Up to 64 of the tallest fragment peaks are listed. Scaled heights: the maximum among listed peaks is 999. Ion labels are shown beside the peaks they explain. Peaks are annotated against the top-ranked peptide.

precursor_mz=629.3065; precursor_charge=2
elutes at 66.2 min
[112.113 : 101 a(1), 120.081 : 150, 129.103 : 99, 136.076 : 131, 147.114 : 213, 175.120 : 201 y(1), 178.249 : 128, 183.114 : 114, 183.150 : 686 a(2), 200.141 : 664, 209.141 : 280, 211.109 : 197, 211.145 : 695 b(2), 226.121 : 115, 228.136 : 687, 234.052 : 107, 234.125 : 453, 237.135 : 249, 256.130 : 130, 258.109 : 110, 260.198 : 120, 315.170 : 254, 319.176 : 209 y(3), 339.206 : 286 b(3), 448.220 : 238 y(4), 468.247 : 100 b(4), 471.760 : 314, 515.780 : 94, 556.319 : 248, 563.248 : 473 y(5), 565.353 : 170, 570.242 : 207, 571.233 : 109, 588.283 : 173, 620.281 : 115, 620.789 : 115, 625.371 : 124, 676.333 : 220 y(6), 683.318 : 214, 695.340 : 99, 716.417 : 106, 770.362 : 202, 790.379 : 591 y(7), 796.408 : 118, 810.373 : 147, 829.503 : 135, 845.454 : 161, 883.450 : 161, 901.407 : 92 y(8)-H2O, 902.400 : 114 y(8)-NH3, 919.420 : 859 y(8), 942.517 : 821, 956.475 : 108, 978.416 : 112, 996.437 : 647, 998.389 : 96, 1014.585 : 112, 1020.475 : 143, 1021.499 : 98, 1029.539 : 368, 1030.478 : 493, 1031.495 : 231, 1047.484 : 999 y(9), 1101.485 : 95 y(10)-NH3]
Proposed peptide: (+26)-IAQENIDESGR
Match probability: 0.85
Mass error: -1.0 ppm
Share of listed intensity explained: 36%
Bond coverage: 8 of 10
From protein: Myosin-4 (unc-54, P02566)
Position in protein: 1070-1080
Protein's organism: Caenorhabditis elegans
Order taken from the database: I1-A2, S9-G10

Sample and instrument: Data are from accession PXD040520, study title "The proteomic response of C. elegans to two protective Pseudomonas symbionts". The sample was taken from Caenorhabditis elegans. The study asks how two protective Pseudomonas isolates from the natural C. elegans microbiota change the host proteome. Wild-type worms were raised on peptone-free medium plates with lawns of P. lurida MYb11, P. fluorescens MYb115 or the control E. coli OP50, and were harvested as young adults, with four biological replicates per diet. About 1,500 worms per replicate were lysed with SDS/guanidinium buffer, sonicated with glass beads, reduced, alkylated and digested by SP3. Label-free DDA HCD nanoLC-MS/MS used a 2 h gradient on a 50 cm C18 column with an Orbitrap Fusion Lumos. Experimental condition: material: whole body; genotype: wild type; treatment: Escherichia coli OP50 (control); time: 12 h post L4 (young adult); medium: peptone-free medium plates. Protease: trypsin. Peptides were fragmented with HCD and the spectra were recorded on Orbitrap Fusion Lumos.